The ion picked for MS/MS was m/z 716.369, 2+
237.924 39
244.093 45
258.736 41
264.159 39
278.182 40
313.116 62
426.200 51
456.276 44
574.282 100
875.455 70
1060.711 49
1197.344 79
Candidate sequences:
- NESLISTLPNDTK [90%]
PTMs: none
Molecular formula: C60H102N16O24
Explained intensity: 50%
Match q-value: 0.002
Residues whose order the peaks leave open: N1-E2, S3-I5, S6-L8, P9-K13
Fragment annotation:
237.924 39 none
244.093 45 b2
258.736 41 none
264.159 39 none
278.182 40 none
313.116 62 b3-H2O
426.200 51 b4-H2O
456.276 44 none
574.282 100 y5
875.455 70 y8
1060.711 49 none
1197.344 79 none

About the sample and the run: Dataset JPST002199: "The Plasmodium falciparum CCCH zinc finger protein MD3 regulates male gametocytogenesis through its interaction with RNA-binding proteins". Conditions of this sample: organism: Plasmodium falciparum. Cleavage enzyme: trypsin. Fragmentation = HCD.